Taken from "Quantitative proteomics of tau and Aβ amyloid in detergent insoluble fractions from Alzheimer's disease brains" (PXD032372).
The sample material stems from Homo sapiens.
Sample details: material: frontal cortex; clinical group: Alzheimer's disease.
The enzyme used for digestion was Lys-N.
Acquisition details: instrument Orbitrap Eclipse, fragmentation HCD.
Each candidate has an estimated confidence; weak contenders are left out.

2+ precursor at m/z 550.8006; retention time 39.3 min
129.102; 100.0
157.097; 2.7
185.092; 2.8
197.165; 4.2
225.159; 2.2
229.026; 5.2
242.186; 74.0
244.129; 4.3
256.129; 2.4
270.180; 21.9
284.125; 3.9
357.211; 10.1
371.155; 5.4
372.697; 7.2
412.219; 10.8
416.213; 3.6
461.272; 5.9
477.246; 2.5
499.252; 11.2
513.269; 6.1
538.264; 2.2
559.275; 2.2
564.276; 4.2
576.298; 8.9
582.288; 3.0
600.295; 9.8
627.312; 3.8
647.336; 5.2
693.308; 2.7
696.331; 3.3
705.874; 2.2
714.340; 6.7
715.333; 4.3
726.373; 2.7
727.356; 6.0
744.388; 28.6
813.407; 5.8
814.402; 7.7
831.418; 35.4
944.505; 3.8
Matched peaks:
- 129.102: a1
- 157.097: b1
- 185.092: internal-SP
- 242.186: a2
- 244.129: internal-DK
- 256.129: internal-SPA
- 270.180: b2
- 284.125: internal-PAD
- 357.211: b3
- 371.155: internal-SPAD
- 372.697: y7(2+)
- 412.219: internal-PADK
- 416.213: y8(2+)
- 461.272: y4
- 513.269: internal-PADKT
- 559.275: y5-NH3
- 576.298: y5
- 627.312: internal-PADKTN
- 647.336: y6
- 726.373: y7-H2O
- 727.356: y7-NH3
- 744.388: y7
- 813.407: y8-H2O
- 831.418: y8
- 944.505: y9
Interpretation: (cam)-VLSPADKTNV, probability 85%
Calculated mass: 1099.5873 Da; Explained intensity: 84%; Protein: Hemoglobin subunit alpha (HBA1, P69905); Location: 2-11; Taxon: Homo sapiens